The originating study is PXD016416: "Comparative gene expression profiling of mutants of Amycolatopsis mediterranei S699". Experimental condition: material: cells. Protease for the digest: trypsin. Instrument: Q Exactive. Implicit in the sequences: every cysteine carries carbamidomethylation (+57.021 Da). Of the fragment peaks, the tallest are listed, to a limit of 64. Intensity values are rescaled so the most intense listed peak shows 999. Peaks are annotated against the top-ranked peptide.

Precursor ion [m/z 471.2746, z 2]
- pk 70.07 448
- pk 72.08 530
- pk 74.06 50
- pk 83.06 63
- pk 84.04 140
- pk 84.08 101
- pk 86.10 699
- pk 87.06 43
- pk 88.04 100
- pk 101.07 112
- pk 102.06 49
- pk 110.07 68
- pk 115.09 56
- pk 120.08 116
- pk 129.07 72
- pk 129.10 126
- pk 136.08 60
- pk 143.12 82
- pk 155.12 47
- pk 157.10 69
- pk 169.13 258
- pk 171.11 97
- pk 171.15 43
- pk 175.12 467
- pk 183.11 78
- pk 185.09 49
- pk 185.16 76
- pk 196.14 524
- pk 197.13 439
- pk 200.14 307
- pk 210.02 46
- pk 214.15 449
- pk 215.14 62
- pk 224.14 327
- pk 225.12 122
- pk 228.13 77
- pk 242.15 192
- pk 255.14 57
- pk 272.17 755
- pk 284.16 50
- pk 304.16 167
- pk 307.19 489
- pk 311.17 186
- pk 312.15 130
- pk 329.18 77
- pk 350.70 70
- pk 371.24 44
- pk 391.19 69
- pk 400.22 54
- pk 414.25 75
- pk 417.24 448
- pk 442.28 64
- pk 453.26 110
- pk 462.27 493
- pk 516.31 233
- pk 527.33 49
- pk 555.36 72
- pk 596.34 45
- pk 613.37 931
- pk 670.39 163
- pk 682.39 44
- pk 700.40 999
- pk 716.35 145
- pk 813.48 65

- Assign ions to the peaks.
  y(1) 175.12
y(2) 304.16
y(3) 417.24
y(4) 516.31
y(5) 613.37
y(5)^2 307.19
y(6) 700.40
y(6)^2 350.70
y(7) 813.48
b(2) 242.15
b(3) 329.18
y(3)-NH3 400.22
y(5)-NH3 596.34
y(6)-H2O 682.39
b(2)-H2O 224.14
b(2)-NH3 225.12
b(3)-H2O 311.17
b(3)-NH3 312.15
a(1) 101.07
a(2) 214.15
prec-H2O^2 462.27
int SP-CO 157.10
int PV-CO 169.13
int SP 185.09
int PV 197.13
int SPV 284.16
Imm-P 70.07
Imm-V 72.08
Imm-E-H2O 84.04
Imm-L/I 86.10
Imm-E 102.06

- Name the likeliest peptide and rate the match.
  QLSPVLER
Match confidence: 99%
Likely interfering peptide: SSVDLAVPR, 2+, precursor 472.26. Ions: y(2) 272.17, y(3) 371.24, y(4) 442.28, y(5) 555.36, y(6) 670.39